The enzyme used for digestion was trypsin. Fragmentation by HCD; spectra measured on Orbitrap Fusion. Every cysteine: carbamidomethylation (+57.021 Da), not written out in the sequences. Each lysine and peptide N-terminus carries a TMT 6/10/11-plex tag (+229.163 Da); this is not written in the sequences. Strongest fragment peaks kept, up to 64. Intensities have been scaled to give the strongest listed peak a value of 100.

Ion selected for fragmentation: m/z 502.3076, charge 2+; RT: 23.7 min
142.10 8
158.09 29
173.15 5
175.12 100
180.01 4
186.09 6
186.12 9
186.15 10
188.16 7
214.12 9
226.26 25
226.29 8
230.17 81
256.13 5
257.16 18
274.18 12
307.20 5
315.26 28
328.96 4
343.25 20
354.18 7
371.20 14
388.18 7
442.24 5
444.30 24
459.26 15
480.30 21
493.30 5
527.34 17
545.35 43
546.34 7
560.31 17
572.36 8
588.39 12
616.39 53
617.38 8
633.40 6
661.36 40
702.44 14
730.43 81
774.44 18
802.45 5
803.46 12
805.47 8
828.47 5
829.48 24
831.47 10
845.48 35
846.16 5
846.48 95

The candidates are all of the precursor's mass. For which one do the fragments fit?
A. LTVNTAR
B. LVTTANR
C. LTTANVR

C (LTTANVR). Number of matched b and y ions: 5 for A, 3 for B and 10 for C.

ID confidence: very strong
Peaks accounted for: 158.09: y1-NH3, 175.12: y1, 186.09: int. AN, 186.12: int. NV-CO, 214.12: int. NV, 230.17: tag ion, 257.16: y2-NH3, 274.18: y2, 315.26: a1, 343.25: b1, 371.20: y3-NH3, 388.18: int. TTAN, 442.24: y4-NH3, 444.30: b2, 459.26: y4, 493.30: prec-H2O 2+, 527.34: b3-H2O, 545.35: b3, 560.31: y5, 588.39: a4, 616.39: b4, 661.36: y6, 702.44: a5, 730.43: b5